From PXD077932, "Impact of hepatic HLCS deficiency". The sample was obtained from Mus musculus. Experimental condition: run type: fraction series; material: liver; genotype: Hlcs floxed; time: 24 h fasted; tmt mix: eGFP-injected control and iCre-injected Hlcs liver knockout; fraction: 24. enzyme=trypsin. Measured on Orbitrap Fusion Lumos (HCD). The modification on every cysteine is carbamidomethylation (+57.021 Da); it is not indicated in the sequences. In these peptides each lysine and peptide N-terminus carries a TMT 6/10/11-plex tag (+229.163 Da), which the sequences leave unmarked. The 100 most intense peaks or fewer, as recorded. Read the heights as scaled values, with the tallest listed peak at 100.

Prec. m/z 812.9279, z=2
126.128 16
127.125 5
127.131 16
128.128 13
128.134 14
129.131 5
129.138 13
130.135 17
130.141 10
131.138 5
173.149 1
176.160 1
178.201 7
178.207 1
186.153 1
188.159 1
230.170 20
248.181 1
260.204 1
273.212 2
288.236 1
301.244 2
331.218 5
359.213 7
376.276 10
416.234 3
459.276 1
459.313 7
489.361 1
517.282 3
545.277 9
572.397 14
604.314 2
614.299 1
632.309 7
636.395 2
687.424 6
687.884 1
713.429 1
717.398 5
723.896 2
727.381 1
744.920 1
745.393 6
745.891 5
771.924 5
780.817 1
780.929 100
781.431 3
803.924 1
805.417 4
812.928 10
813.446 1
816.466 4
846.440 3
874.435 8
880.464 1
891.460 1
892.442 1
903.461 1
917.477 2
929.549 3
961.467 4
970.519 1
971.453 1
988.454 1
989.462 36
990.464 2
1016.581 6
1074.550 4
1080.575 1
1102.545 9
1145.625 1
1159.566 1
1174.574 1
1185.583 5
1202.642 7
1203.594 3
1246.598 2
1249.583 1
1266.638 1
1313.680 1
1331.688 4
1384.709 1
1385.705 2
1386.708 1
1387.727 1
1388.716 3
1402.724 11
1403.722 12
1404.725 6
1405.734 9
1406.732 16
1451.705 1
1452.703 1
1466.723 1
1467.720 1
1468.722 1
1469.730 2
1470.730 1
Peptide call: EGESLEDLM[Oxidation]K
Posterior probability: 0.99
Modified residues: oxidation on M9; Molecular formula: C63[13C]8H119N13[15N]2O25S; Calculated monoisotopic mass: 1623.8431 Da; Mass error: -1.2 ppm; Intensity explained: 77%; Taxon: Mus musculus; Order taken from the database: none
Annotation: 376.276: y1, 636.395: y3, 880.464: y5, 1080.575: y7, 1266.638: y9, 359.213: b1, 416.234: b2, 545.277: b3, 632.309: b4, 745.393: b5, 874.435: b6, 989.462: b7, 1102.545: b8, 1249.583: b9, 459.313: y2-CH4SO, 572.397: y3-CH4SO, 687.424: y4-CH4SO, 816.466: y5-CH4SO, 929.549: y6-CH4SO, 1016.581: y7-CH4SO, 1145.625: y8-CH4SO, 1202.642: y9-CH4SO, 614.299: b4-H2O, 727.381: b5-H2O, 971.453: b7-H2O, 1185.583: b9-CH4SO, 331.218: a1, 517.282: a3, 604.314: a4, 717.398: a5, 846.440: a6, 961.467: a7, 1074.550: a8, 780.929: parent-CH4SO++, 803.924: parent-H2O++, 812.928: parent++, 230.170: cleaved tag, 126.128: reporter ion, 127.125: reporter ion, 127.131: reporter ion, 128.128: reporter ion, 128.134: reporter ion, 129.131: reporter ion, 129.138: reporter ion, 130.135: reporter ion, 130.141: reporter ion, 131.138: reporter ion, 781.431: parent-CH4SO++ isotope, 990.464: b7 isotope